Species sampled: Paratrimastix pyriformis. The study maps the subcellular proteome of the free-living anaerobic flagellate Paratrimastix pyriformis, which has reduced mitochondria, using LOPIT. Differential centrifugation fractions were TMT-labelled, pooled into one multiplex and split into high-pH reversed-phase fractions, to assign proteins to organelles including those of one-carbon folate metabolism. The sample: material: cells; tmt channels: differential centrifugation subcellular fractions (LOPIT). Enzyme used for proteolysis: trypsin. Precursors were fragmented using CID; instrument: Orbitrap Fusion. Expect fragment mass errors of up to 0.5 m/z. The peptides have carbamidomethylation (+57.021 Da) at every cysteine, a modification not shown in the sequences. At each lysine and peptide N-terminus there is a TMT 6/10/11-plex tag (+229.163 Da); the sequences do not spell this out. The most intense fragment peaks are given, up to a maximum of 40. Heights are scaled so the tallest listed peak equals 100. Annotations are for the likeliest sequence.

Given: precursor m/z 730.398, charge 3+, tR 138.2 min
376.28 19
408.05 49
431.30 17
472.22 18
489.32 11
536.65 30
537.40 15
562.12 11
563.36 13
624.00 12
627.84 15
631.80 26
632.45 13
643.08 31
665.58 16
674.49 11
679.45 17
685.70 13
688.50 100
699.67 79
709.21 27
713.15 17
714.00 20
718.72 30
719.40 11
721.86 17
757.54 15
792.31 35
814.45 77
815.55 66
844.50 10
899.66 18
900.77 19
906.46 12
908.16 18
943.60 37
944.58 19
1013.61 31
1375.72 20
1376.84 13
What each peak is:
489.32  y4-17
563.36  y5
624.00  y11(2+)
643.08  b9(2+)
699.67  b10(2+)
757.54  b5
792.31  y7
814.45  b12(2+)
943.60  b6
944.58  b6 13C
Ranked matches:
  VTTLLWVQNINDGTQ(+0.98)TR 0.55
  VTTLLWVQNIN(+0.98)DGTQTR 0.25
Measured neutral mass: 2188.172 Da